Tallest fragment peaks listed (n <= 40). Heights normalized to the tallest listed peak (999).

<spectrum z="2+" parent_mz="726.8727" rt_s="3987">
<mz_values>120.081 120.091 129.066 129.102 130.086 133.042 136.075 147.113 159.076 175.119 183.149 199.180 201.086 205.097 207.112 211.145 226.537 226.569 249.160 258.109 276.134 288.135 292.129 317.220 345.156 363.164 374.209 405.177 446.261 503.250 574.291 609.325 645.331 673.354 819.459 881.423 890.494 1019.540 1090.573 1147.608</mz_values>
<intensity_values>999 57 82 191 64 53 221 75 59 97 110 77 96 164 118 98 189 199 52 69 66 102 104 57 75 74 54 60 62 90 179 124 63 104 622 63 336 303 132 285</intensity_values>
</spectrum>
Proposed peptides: {"ASFGAEAPLYEAVK": 0.99}
Molecular formula: C67H101N15O21
Precursor error: +0.8 ppm
Explained intensity: 84%
Bonds covered: 10 of 13
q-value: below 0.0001
Neutral mass: 1451.731 Da
Peptide ends: one end was not made by the enzyme
What each peak is: 120.081 immonium F; 819.459 y7; 890.494 y8; 1019.540 y9; 1147.608 y11; 136.075 immonium Y; 129.102 y1-18; 574.291 int(PLYEA); 205.097 int(FG); 1090.573 y10; 609.325 y5; 183.149 int(PL-28); 673.354 int(PLYEAV); 292.129 int(SFG); 288.135 b3-18; 211.145 int(PL); 201.086 int(AE); 503.250 int(PLYE); 129.066 int(GA); 345.156 b4-18; 147.113 y1; 363.164 b4; 258.109 int(GAE); 276.134 int(FGA); 130.086 y1-17; 446.261 y4; 405.177 int(FGAE); 159.076 b2; 317.220 y3; 374.209 int(PLY)

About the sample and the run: Taxon: Fervidobacterium pennivorans DSM 9078. Conditions of this sample: strain: DSM 9078; genome: CP003260. Cleaved with trypsin. The mass spectrometer was Orbitrap Exploris 480.